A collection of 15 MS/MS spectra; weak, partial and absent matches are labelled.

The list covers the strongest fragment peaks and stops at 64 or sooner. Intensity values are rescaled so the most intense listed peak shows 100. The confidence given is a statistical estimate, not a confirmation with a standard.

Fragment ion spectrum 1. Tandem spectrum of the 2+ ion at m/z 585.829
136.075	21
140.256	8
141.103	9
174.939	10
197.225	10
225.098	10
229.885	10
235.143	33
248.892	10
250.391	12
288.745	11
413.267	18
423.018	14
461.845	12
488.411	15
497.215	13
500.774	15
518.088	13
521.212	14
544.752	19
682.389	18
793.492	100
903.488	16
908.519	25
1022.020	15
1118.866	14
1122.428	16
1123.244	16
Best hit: YVDPLVSHLK (60%)
Matched peaks: y7 (793.492), a2 (235.143), y8 (908.519), imm Y (136.075)

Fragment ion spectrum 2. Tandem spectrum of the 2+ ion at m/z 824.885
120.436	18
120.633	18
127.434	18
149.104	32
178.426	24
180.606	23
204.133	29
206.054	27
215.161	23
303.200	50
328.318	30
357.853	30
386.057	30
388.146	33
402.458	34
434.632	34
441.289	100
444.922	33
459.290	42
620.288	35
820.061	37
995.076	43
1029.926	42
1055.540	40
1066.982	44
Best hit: SNGTTDQEEVEGVVGK (60%)
Matched peaks: y3 (303.200), y5 (459.290), y10-H2O (1055.540), y2 (204.133)

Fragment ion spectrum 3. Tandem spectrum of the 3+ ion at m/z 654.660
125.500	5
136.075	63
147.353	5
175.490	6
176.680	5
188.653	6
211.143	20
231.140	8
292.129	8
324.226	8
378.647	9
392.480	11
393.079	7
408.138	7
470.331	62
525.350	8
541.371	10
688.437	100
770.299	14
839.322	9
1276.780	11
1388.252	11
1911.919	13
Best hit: YEDAYQYQNVFAPLIK (90%)
Modified residues: none | Monoisotopic mass: 1960.9571 Da | Matched intensity: 72% | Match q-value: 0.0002 | From protein: Regulator of nonsense transcripts 1 homolog (UPF1, Q9FJR0)
Matched peaks: y6 (688.437), imm Y (136.075), y4 (470.331), int PL (211.143), b6 (770.299), y5 (541.371), int YQ (292.129), int PLI (324.226), b3 (408.138)

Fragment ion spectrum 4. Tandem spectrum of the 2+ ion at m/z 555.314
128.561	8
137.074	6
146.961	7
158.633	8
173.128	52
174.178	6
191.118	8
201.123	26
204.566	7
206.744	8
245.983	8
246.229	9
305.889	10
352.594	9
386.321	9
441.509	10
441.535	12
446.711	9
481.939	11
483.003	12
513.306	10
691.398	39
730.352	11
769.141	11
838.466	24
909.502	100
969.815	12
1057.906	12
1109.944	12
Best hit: SIAFSGLSSLK (90%)
Modified residues: none | Monoisotopic mass: 1108.6128 Da | Matched intensity: 52% | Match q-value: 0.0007
Matched peaks: y9 (909.502), a2 (173.128), y7 (691.398), b2 (201.123), y8 (838.466)

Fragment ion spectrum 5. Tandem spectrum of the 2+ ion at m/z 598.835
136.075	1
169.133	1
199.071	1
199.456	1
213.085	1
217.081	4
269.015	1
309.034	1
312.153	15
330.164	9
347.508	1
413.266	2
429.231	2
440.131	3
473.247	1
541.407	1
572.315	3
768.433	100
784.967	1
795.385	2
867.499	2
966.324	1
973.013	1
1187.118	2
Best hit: ESIVPVVNPSR (99%)
Modified residues: none | Monoisotopic mass: 1195.6561 Da | Matched intensity: 86% | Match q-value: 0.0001
Matched peaks: y7 (768.433), b3-H2O (312.153), b3 (330.164), b2 (217.081), y5 (572.315), y8 (867.499), b4 (429.231), b2-H2O (199.071), y4 (473.247)

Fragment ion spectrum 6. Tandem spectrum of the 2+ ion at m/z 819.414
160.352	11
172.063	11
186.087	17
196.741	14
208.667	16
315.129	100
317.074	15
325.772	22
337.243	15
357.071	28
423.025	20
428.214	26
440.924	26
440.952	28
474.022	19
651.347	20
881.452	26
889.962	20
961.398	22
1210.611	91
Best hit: ANEILDTVMNNYIK (90%)
Modified residues: none | Monoisotopic mass: 1636.8131 Da | Matched intensity: 51% | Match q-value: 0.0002
Matched peaks: b3 (315.129), y10 (1210.611), b4 (428.214), y7 (881.452), y5 (651.347), b2 (186.087)

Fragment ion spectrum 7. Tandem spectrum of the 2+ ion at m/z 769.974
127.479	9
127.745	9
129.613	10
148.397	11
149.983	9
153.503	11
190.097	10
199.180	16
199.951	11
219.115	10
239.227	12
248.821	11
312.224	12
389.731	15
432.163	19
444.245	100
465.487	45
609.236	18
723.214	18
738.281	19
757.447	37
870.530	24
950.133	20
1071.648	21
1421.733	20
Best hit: LLLESIISLLPAEK (60%)
Matched peaks: y4 (444.245), y7 (757.447), y8 (870.530), a2 (199.180)

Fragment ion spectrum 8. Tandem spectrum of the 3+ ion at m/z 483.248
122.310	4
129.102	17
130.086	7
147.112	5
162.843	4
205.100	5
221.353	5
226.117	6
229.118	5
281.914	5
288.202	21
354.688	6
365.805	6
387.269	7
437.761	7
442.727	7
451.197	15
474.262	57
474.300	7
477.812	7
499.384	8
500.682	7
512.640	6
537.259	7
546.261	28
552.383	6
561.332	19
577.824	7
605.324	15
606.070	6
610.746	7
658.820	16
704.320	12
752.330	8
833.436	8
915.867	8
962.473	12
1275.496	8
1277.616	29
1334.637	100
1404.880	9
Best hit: LGSVEEEVSKNEK (99%)
Modified residues: none | Monoisotopic mass: 1446.7202 Da | Matched intensity: 47% | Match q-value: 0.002
Matched peaks: y12 (1334.637), y11 (1277.616), y9(2+) (546.261), y1-H2O (129.102), y12-H2O(2+) (658.820), y5 (605.324), y8 (962.473), y7 (833.436), y9-H2O(2+) (537.259), y1-NH3 (130.086), int VE (229.118), y1 (147.112)

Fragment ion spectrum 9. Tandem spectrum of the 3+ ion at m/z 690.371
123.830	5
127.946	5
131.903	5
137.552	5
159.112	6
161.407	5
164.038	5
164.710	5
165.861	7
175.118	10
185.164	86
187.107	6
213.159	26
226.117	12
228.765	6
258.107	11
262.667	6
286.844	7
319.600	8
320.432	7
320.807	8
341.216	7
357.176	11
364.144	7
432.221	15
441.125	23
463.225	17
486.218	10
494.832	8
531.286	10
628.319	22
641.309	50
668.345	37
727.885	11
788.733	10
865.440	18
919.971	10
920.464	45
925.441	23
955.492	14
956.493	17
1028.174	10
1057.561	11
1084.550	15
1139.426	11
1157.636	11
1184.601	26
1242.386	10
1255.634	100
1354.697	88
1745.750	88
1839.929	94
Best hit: IVQSSTVVATQSSLHVQER (99%)
Modified residues: none | Monoisotopic mass: 2068.0913 Da | Matched intensity: 50% | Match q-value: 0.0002
Matched peaks: y11 (1255.634), y12 (1354.697), a2 (185.164), y17-NH3(2+) (920.464), y5 (668.345), y10 (1184.601), b2 (213.159), y11(2+) (628.319), y8 M+1 (956.493), y3 (432.221), y8 (955.492), int VQE (357.176), int QE (258.107), y1 (175.118), y17-H2O(2+) (919.971), y4 (531.286), b3 (341.216)

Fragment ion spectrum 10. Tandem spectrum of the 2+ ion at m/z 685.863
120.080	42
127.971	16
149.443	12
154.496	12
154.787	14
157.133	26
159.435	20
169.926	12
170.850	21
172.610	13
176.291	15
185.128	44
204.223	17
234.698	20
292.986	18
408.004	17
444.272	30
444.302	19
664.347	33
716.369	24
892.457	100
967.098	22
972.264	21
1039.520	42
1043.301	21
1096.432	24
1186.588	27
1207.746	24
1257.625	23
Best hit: IAFFVESLTSEK (90%)
Modified residues: none | Monoisotopic mass: 1369.7129 Da | Matched intensity: 46% | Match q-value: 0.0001 | From protein: Small ribosomal subunit protein uS3m (RPS3, Q95749)
Matched peaks: y8 (892.457), b2 (185.128), y9 (1039.520), imm F (120.080), y6 (664.347), y10 (1186.588), a2 (157.133), y11 (1257.625)

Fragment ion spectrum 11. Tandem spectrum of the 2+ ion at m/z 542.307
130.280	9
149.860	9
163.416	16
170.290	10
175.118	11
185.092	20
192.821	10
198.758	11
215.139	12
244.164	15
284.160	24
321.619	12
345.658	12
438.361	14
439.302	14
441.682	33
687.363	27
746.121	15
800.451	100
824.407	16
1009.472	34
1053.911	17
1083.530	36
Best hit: SPVLSIDQPK (90%)
Modified residues: none | Monoisotopic mass: 1082.5972 Da | Matched intensity: 39% | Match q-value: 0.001
Matched peaks: y7 (800.451), y6 (687.363), b3 (284.160), b2 (185.092), y2 (244.164)

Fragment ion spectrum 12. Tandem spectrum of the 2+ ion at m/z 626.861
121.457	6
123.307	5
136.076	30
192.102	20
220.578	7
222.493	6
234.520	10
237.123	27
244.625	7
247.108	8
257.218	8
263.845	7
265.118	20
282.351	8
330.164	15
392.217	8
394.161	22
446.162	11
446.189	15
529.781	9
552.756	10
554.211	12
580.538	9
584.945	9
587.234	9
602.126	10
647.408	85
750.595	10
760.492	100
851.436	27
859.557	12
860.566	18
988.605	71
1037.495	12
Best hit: YTEVISTALKK (90%)
Modified residues: none | Monoisotopic mass: 1251.7075 Da | Matched intensity: 61% | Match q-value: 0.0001
Matched peaks: y7 (760.492), y6 (647.408), y9 (988.605), imm Y (136.076), a2 (237.123), b3 (394.161), b2 (265.118), int TEV (330.164), y8 (859.557), b2-H2O (247.108)

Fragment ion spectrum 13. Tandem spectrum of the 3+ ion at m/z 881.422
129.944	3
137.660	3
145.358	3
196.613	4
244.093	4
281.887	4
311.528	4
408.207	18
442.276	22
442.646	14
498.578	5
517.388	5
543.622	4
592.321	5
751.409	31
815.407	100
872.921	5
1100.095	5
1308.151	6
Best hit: LISELEELEGENEENVPM(+15.99)EPGIR (60%)
Matched peaks: y7 (815.407), y7-CH4SO (751.409), y4 (442.276), y7(2+) (408.207), int EN (244.093)

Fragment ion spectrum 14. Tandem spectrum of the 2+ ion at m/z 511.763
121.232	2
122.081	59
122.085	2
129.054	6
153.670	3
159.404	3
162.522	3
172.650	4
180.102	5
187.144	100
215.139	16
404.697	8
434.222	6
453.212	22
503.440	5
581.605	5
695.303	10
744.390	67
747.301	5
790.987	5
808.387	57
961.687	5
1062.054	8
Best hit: TILM(+15.99)NATDK (90%)
Modified residues: oxidation on M4 | Monoisotopic mass: 1021.5114 Da | Matched intensity: 65% | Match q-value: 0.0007
Matched peaks: a2 (187.144), y7-CH4SO (744.390), y7 (808.387), b2 (215.139), y6 (695.303), y7(2+) (404.697), y4 (434.222)

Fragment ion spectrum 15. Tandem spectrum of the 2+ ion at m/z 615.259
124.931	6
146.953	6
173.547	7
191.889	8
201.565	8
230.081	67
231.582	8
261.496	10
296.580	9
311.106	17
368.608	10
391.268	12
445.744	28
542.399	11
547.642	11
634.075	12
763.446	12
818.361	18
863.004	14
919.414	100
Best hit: YM(+15.99)TGNDDEIR (60%)
Matched peaks: y8 (919.414), y7 (818.361), b2 (311.106)

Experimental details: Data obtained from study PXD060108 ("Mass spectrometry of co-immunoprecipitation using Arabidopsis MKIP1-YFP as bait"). The analysed material came from Arabidopsis thaliana. Soluble leaf proteins immunoprecipitated with anti-YFP µMACS beads; TCA precipitation, microwave trypsin digestion, optional Phoenix cleanup; nanoAcquity C18 90-min gradient, Q Exactive DDA top12 HCD; MaxQuant. Peptides were generated by digestion with trypsin. Measured on Q Exactive. Fragment peaks have been charge-reduced to 1+ wherever their charge could be determined.